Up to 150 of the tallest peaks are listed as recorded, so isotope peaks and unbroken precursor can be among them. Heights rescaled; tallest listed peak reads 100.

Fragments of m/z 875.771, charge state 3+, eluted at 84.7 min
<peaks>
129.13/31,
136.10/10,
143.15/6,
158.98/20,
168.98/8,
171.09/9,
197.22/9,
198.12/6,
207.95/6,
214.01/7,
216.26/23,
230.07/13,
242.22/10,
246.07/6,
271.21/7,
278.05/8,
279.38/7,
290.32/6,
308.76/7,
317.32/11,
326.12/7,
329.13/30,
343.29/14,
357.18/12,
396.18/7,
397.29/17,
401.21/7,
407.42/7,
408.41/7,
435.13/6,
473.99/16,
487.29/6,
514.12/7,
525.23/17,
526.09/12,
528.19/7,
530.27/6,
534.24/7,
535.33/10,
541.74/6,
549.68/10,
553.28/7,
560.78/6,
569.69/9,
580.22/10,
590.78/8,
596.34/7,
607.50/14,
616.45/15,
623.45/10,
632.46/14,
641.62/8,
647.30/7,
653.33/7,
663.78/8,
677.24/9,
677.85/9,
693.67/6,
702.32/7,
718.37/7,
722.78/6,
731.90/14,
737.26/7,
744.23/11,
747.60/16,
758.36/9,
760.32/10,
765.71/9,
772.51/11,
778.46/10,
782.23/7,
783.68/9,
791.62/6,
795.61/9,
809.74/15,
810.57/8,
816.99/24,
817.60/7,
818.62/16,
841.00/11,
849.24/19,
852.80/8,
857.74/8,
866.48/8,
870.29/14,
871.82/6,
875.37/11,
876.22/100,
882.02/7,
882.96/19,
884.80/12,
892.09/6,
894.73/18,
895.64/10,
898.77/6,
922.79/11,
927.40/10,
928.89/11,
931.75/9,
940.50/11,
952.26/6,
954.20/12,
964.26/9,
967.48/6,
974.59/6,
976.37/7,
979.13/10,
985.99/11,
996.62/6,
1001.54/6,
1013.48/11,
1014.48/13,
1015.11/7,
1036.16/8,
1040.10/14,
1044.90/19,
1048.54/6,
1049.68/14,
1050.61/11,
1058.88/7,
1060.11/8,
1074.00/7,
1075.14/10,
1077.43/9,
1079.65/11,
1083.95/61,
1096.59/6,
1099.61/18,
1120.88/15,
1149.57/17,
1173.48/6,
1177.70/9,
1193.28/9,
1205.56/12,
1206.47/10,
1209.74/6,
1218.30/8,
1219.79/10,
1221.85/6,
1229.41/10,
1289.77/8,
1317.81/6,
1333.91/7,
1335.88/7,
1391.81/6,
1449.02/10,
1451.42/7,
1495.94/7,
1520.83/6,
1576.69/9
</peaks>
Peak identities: {"607.50": "y5", "1049.68": "y9", "1333.91": "y13", "816.99": "y16(2+) +LAD", "1040.10": "y19(2+) +EWM", "1083.95": "y20(2+) +S", "216.26": "b2 +SK", "329.13": "b3 +L", "1177.70": "b10", "1576.69": "b15", "857.74": "b16(2+) +H", "136.10": "immonium Y", "158.98": "immonium W", "1050.61": "y9 iso1"}
Best candidate: SKLMSEWMLADAAAAHGFTYGVLR
Confidence: confident
Elemental formula: C118H181N31O33S2 | Explained intensity: 16% | Observed mass: 2624.291 Da | Order taken from the database: S1-K2, E6-M8, L9-A10, G17-T19, Y20-R24

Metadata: Source organism: Methylorubrum extorquens PA1. Conditions of this sample: strain: PA1; material: bacterial cells. Protease for the digest: trypsin. Instrument used: Orbitrap Fusion. Fragmentation used: HCD. Low-resolution MS/MS; allow 0.5 m/z on fragment masses.